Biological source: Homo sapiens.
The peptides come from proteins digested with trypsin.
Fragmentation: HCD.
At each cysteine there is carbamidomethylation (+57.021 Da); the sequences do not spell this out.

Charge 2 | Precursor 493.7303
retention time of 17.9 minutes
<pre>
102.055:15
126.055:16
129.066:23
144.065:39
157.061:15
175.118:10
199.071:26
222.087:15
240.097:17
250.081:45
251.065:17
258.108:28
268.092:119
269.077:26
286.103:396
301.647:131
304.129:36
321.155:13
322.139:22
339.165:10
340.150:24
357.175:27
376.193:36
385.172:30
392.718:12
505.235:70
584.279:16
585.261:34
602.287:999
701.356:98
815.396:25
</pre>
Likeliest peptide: [+42.0106]-ENVPENSR
Confidence: confident
Other candidates: nothing close
Monoisotopic mass: 985.4465 Da
Mass error: -0.4 ppm
Bond coverage: 6 of 7
Protein: Adapter SH3BGRL (SH3BGRL, O75368)
Organism: Homo sapiens
Assignments:
- y1, 175.118
- y3, 376.193
- y4, 505.235
- y5, 602.287
- y5++, 301.647
- y6, 701.356
- y7, 815.396
- b2, 286.103
- b3, 385.172
- y5-H2O, 584.279
- y5-NH3, 585.261
- b2-H2O, 268.092
- b2-NH3, 269.077
- a1, 144.065
- a2, 258.108
- a3, 357.175
- imm E, 102.055